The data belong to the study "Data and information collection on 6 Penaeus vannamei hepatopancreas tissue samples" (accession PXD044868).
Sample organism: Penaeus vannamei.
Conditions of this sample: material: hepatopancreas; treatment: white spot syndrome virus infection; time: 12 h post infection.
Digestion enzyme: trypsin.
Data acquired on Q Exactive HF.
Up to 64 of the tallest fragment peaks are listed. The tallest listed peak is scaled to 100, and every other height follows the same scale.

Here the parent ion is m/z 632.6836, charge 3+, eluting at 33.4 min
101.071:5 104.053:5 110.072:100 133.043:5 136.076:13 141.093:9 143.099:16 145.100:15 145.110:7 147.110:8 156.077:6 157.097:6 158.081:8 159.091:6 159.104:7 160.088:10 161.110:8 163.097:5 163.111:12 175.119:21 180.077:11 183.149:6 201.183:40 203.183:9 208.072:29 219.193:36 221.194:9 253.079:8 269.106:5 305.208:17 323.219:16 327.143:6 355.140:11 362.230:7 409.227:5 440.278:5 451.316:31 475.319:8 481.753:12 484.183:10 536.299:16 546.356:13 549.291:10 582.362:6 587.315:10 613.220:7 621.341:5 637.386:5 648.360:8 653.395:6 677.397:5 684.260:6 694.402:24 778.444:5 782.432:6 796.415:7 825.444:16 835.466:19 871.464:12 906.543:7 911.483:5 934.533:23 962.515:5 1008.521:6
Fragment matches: 451.316 (y1 +K[iTRAQ8plex]); 637.386 (y3 +GE); 694.402 (y4 +G); 825.444 (y5 +M); 481.753 (y6++ +H); 362.230 (b1 +[iTRAQ8plex]-G); 475.319 (b2 +L); 546.356 (b3 +A); 677.397 (b4 +M); 778.444 (b5 +T); 835.466 (b6 +G); 934.533 (b7 +V); 536.299 (b8++ +H); 906.543 (a7); 104.053 (imm M); 110.072 (imm H)
Sequence: [iTRAQ8plex]-GLAMTGVHMGGEK[iTRAQ8plex] (almost certain)
Modifications: an iTRAQ 8-plex tag on the N-terminus and an iTRAQ 8-plex tag on K13
Calculated mass: 1895.0218 Da
Share of listed intensity explained: 38%
Bond coverage: 11 of 12
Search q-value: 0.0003
Stretches of unproven order: G11-E12